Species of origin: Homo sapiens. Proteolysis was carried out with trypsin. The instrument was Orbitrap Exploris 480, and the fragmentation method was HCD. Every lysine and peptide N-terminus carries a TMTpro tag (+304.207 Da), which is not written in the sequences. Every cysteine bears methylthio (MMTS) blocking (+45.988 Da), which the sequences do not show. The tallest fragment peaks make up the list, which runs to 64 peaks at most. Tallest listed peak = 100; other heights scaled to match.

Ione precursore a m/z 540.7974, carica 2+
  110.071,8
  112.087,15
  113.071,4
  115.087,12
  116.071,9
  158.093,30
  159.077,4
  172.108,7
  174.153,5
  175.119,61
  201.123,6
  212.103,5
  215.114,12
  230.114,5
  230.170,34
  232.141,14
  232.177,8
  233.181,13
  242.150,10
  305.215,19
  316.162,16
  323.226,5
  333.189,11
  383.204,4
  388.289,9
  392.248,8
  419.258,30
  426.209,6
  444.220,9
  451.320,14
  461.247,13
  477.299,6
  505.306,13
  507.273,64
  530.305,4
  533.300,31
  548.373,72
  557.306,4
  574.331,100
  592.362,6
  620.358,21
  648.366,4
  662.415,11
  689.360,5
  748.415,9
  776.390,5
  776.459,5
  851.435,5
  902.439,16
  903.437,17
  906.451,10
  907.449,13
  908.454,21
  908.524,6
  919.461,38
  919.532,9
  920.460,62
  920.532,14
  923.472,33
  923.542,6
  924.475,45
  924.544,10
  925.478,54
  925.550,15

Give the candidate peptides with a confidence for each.
SDIQTGR
Chance of being right: 99%

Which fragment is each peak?
112.087 = R-NH3 immonium, 158.093 = y1-NH3, 175.119 = y1, 215.114 = y2-NH3, 232.141 = y2, 305.215 = intact tag, 316.162 = y3-NH3, 333.189 = y3, 392.248 = b1, 444.220 = y4-NH3, 461.247 = y4, 507.273 = b2, 557.306 = y5-NH3, 574.331 = y5, 592.362 = a3, 620.358 = b3, 689.360 = y6, 748.415 = b4

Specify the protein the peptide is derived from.
Pre-mRNA-processing factor 19 (PRPF19, Q9UMS4), residues 333 to 339.